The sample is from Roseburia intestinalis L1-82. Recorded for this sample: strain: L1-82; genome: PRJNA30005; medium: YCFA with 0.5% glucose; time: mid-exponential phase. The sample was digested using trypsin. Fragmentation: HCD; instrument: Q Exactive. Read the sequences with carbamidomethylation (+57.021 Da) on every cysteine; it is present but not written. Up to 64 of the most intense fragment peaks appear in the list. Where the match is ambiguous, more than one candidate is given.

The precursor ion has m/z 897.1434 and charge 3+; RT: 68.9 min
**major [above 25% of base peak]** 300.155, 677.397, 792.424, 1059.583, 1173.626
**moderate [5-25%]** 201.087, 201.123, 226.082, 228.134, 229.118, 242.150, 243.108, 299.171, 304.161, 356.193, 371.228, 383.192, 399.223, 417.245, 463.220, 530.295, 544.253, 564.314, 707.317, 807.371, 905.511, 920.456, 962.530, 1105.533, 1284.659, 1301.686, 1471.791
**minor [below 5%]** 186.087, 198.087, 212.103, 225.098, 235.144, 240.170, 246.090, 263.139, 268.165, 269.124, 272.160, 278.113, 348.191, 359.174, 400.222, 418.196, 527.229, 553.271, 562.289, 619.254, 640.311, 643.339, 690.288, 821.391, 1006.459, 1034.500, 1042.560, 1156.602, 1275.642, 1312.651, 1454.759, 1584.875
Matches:
* VAEVYGGMLNAIGLQNPGIDLFIER	very strong
Formula: C121H193N31O36S
Calculated mass: 2688.3945 Da
Matched intensity: 89%
Backbone bonds with an ion: 19 of 24
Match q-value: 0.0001
Source protein: Dihydroorotate dehydrogenase (pyrD, C7G705)
Organism: Roseburia intestinalis
Observed mass: 2688.408 Da
Residues whose order the peaks leave open: V1-E3, G6-M8, E24-R25
Ions assigned: 186.087 [int. NA], 201.087 [int. AE], 201.123 [int. EV-CO], 212.103 [int. NP], 228.134 [int. LN], 229.118 [int. EV], 235.144 [int. VY-CO], 242.150 [int. LQ], 243.108 [int. QN], 246.090 [int. GGM], 263.139 [int. VY], 268.165 [int. PGI], 269.124 [int. NPG], 272.160 [a3+], 278.113 [int. YGG], 299.171 [int. LNA], 300.155 [b3+], 304.161 [y2+], 356.193 [int. LQN], 359.174 [int. MLN], 371.228 [a4+], 383.192 [int. PGID], 399.223 [b4+], 400.222 [y3-NH3+], 417.245 [y3+], 463.220 [int. AEVY], 530.295 [y9++], 562.289 [b5+], 564.314 [y4+], 677.397 [y5+], 792.424 [y6+], 807.371 [b8+], 905.511 [y7+], 920.456 [b9+], 962.530 [y8+], 1034.500 [b10+], 1042.560 [y9-NH3+], 1059.583 [y9+], 1105.533 [b11+], 1156.602 [y10-NH3+], 1173.626 [y10+], 1275.642 [b13+], 1284.659 [y11-NH3+], 1301.686 [y11+], 1454.759 [y13-NH3+], 1471.791 [y13+], 1584.875 [y14+]